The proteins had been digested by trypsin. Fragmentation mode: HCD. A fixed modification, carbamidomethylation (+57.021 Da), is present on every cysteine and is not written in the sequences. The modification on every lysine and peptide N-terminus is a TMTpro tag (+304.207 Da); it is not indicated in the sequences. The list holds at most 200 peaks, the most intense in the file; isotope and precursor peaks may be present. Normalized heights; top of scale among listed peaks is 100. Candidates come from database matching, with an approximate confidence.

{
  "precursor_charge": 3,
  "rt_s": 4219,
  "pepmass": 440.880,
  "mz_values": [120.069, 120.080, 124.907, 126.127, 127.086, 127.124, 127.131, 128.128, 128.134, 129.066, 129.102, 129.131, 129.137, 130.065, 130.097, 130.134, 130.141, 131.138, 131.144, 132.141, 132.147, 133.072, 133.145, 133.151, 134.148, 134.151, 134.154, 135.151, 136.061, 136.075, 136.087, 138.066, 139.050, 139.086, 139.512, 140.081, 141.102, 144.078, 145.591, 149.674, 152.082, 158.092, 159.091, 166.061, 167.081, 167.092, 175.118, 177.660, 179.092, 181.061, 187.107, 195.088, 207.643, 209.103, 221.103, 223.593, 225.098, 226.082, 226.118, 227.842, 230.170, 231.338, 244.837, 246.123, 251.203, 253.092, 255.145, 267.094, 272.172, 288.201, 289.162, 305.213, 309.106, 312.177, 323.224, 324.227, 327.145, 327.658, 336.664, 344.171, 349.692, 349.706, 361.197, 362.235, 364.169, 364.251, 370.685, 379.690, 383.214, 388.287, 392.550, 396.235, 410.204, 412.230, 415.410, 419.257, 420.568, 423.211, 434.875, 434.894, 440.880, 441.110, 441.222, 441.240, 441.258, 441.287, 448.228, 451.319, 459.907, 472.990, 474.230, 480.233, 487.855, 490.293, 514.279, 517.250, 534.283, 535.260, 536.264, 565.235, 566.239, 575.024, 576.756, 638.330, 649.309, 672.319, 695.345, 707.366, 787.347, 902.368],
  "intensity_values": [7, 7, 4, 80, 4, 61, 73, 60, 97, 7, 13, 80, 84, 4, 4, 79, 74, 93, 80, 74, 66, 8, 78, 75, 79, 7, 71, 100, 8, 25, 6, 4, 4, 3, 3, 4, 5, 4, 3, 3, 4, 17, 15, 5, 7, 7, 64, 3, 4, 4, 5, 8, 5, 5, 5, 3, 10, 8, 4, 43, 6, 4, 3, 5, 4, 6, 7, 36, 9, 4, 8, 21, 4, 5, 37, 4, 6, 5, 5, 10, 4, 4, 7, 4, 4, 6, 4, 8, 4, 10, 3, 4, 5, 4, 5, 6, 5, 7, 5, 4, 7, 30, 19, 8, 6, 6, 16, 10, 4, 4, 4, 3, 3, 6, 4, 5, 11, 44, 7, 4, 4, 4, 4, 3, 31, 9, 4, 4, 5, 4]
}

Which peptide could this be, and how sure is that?
NDDHSSWR
P(correct): 99%

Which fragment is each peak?
126.127 → tag reporter
127.124 → tag reporter
127.131 → tag reporter
128.128 → tag reporter
128.134 → tag reporter
129.131 → tag reporter
129.137 → tag reporter
130.134 → tag reporter
130.141 → tag reporter
131.138 → tag reporter
131.144 → tag reporter
132.141 → tag reporter
132.147 → tag reporter
133.145 → tag reporter
133.151 → tag reporter
134.148 → tag reporter
134.151 → tag reporter
134.154 → tag reporter
135.151 → tag reporter
158.092 → y1-NH3
159.091 → W immonium
175.118 → y1
305.213 → tag ion
327.658 → y5-H2O^2
336.664 → y5^2
344.171 → y2-NH3
361.197 → y2
419.257 → b1
434.875 → precursor-H2O^3
440.880 → precursor^3
448.228 → y3
517.250 → y4-H2O
534.283 → b2
535.260 → y4
536.264 → y4 13C
649.309 → b3
672.319 → y5
787.347 → y6
902.368 → y7

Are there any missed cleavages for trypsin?
The peptide contains none.

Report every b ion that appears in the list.
b1, b2 and b3.